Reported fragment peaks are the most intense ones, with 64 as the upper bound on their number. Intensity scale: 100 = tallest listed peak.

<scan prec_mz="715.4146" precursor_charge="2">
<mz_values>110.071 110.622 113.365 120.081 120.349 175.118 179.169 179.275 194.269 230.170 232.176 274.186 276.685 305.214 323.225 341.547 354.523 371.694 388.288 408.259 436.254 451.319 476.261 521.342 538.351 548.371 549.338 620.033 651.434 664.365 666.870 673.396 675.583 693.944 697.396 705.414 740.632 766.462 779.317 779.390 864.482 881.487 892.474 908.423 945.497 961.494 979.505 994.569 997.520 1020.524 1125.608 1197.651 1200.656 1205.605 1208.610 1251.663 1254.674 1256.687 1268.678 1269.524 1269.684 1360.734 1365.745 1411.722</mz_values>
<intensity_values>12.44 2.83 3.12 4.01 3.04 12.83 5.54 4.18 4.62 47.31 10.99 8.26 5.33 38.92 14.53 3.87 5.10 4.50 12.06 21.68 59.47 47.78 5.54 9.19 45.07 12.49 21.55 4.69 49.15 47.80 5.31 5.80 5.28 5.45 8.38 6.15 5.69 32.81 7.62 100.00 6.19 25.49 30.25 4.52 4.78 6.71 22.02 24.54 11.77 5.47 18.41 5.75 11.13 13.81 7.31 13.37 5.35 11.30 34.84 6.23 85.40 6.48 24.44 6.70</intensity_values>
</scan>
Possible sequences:
#1 (tmtpro)-MIDDLSK(tmtpro)	firm, 99%
Formula: C50[13C]14H110N10[15N]4O19S; Mass error: +0.2 ppm; Share of listed intensity explained: 53%; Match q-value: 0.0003; Protein match: Ryanodine receptor 1 (Ryr1, E9PZQ0); Location: 3674-3680; Neutral mass: 1428.815 Da
Peaks accounted for: {"305.214": "tag ion", "408.259": "a1", "436.254": "b1", "451.319": "y1", "521.342": "a2", "538.351": "y2", "549.338": "b2", "651.434": "y3", "664.365": "b3", "766.462": "y4", "779.390": "b4", "864.482": "a5", "881.487": "y5", "892.474": "b5", "961.494": "b6-H2O", "979.505": "b6", "994.569": "y6"}

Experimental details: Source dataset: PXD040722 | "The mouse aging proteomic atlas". Origin (species): Mus musculus. Sample details: strain: C57BL/6J; genotype: wild type; mixed in run: ages 6, 15, 24 and 30 months. Proteolysis was carried out with trypsin. The instrument used was Orbitrap Fusion Lumos.